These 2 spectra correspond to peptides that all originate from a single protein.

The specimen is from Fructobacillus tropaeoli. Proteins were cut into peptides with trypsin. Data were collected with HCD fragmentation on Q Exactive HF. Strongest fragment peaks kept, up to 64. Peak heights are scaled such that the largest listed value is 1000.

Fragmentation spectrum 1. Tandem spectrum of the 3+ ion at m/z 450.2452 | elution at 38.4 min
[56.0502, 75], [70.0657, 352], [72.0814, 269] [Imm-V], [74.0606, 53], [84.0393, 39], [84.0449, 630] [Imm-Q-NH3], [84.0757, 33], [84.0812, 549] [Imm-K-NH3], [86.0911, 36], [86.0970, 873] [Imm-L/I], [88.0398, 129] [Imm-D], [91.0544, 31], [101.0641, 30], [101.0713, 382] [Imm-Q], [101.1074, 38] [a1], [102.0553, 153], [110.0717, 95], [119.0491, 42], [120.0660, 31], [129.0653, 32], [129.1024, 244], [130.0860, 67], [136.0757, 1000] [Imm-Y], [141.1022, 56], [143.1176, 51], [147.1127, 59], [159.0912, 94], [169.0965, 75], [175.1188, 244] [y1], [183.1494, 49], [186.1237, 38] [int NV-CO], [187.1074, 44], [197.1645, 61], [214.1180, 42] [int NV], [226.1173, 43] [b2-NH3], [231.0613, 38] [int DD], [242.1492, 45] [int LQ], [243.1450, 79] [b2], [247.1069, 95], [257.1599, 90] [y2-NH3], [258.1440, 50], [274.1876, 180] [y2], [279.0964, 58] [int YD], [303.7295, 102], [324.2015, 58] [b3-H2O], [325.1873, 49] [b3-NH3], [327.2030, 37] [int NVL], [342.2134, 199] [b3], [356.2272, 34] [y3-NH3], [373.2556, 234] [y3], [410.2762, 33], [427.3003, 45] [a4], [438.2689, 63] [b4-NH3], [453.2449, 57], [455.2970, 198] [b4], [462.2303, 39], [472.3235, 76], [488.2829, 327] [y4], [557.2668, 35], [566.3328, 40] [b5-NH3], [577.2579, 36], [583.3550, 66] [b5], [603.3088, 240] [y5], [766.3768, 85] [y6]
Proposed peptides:
1. KNVLQYDDVVR [confident, 99%]

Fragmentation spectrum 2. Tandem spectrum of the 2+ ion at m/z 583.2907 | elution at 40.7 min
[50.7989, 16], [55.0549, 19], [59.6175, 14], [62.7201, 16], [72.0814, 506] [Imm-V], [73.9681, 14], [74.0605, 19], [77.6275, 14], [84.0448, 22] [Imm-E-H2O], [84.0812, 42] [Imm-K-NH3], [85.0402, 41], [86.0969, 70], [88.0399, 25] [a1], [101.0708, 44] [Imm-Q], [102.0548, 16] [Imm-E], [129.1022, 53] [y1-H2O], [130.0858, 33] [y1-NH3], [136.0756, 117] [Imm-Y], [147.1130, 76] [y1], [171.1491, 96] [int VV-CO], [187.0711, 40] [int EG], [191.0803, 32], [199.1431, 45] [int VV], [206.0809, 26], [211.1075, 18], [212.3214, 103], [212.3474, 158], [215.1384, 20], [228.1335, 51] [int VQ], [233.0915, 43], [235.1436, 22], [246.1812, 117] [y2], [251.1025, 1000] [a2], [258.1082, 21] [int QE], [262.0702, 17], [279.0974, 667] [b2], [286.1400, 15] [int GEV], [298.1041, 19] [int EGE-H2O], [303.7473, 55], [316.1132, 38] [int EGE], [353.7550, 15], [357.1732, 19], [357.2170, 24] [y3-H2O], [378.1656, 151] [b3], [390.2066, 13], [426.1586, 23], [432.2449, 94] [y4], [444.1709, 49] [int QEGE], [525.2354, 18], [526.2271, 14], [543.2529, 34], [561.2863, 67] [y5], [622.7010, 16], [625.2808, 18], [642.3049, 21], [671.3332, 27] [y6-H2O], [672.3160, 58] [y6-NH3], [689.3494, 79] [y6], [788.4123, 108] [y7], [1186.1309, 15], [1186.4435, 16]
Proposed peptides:
1. DYVVQEGEVK [confident, 99%]

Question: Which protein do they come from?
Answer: Protein translocase subunit SecA (secA, A0ABM9MYS3).

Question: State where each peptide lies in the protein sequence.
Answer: DYVVQEGEVK (335-344), KNVLQYDDVVR (625-635).

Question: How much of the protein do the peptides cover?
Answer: Residue count: 21 covered of 817 total (3%).